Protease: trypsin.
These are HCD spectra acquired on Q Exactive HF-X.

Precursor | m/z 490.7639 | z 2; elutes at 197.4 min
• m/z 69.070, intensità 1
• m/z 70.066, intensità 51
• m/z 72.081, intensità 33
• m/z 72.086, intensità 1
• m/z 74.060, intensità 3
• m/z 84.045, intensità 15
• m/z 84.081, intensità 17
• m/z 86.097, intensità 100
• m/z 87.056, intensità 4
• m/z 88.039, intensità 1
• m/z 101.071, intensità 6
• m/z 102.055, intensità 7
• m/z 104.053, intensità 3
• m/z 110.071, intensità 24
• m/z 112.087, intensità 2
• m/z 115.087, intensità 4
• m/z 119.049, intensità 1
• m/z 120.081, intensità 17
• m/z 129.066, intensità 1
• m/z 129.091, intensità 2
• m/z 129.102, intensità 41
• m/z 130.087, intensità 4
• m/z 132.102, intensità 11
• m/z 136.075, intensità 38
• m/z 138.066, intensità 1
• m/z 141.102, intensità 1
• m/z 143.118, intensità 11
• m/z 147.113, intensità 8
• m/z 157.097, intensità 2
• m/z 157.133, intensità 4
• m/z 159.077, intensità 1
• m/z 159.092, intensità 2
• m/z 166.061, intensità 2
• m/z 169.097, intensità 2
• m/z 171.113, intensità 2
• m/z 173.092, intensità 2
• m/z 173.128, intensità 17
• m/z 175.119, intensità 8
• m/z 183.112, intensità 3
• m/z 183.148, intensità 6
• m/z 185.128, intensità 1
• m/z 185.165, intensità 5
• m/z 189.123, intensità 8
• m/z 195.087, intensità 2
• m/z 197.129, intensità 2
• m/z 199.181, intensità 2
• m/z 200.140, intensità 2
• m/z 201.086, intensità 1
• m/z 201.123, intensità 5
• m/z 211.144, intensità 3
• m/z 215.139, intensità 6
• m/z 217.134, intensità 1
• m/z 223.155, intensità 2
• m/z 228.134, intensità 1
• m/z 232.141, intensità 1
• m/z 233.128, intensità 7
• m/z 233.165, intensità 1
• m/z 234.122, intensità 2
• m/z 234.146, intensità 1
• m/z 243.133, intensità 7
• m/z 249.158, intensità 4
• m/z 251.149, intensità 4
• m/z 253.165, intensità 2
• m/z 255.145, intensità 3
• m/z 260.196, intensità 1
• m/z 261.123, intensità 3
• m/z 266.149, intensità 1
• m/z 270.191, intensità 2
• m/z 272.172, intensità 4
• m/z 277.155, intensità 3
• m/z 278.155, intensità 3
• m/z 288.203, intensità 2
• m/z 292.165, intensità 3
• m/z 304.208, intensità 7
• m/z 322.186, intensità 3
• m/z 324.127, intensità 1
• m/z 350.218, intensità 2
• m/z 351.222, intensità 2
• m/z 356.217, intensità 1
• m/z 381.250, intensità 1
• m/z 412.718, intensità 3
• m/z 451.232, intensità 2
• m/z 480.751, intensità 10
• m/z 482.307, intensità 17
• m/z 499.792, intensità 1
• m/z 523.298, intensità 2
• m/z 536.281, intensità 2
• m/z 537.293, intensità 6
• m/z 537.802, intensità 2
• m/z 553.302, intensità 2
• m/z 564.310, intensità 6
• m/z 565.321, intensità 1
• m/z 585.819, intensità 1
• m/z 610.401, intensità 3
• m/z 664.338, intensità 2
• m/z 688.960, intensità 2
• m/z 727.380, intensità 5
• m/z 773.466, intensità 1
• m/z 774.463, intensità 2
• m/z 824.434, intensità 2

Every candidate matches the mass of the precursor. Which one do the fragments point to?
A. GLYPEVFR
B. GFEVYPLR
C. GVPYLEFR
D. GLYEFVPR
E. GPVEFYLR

Candidate C.

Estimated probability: 0.98
Ion assignments:
ion	m/z
Imm-P	70.066
Imm-V	72.081
Imm-E-H2O	84.045
Imm-L/I	86.097
Imm-E	102.055
Imm-R-NH3	112.087
Imm-F	120.081
a2	129.102
Imm-Y	136.075
b2	157.097
y1	175.119
internal VP	197.129
internal LE-CO	215.139
internal PY-CO	233.128
internal LE	243.133
internal YL-CO	249.158
internal PY	261.123
internal YL	277.155
y2	322.186
y6++	412.718
y3	451.232
y4	564.310
y5	727.380
y6	824.434
Looks chimeric with: VLHGEQYLELYKPLPR, charge 4, m/z 489.52; its peaks: y2 272.172, b3 350.218, y4 482.307, b5 536.281, y5 610.401, b6 664.338, y6 773.466